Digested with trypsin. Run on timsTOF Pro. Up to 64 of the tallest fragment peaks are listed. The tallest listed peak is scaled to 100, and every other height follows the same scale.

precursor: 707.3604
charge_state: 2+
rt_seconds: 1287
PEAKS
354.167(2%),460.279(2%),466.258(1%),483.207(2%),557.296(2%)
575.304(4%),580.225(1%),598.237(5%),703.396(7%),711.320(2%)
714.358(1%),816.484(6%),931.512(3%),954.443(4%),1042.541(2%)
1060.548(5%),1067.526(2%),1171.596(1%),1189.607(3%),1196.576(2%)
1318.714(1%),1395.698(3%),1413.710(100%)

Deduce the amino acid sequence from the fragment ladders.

For the precursor at m/z 707.3604 in charge state 2+, the neutral mass is 1412.706 Da.

y ladder, read from the C-terminal end, beginning with water plus a proton (19.018):
y? 460.279: +441.261 = a gap (residues unknown)
y? 575.304: +115.025 = D
y? 703.396: +128.092 = K
y? 816.484: +113.088 = L/I
y? 931.512: +115.028 = D
y? 1060.548: +129.036 = E
y? 1189.607: +129.059 = E
MH+ - last y ion: 224.11 = a mass that would fit H + S

Starting from a proton (1.007), the b series reads from the N-terminus:
b? 354.167: +353.160 = a gap (residues unknown)
b? 483.207: +129.040 = E
b? 598.237: +115.030 = D
b? 711.320: +113.083 = L/I
b? 954.443: +243.123 = a mass that would fit D + K, or R + S
b? 1067.526: +113.083 = L/I
b? 1196.576: +129.050 = E
Beyond the last b ion, up to the whole peptide (MH+, less water): 199.13 = a mass that would fit A + K

What the steps support is [224.11]EEDLKDLE[199.13]; they leave the rest open. Any L could be I.

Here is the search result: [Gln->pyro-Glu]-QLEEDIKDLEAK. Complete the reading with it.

224.11: [Gln->pyro-Glu]-QL, 224.116 by calculation
199.13: AK, 199.132 by calculation
Calculated mass 1412.703 Da; observed 1412.706 Da.

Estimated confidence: 99%
Ion assignments: y4+ = 460.279, y5+ = 575.304, y6+ = 703.396, y7+ = 816.484, y8+ = 931.512, y8++ = 466.258, y9+ = 1060.548, y10+ = 1189.607, b3+ = 354.167, b4+ = 483.207, b5+ = 598.237, b6+ = 711.320, b8+ = 954.443, b9+ = 1067.526, b10+ = 1196.576, y5-H2O+ = 557.296, y9-H2O+ = 1042.541, y10-H2O+ = 1171.596, b5-H2O+ = 580.225, precursor+ = 1413.710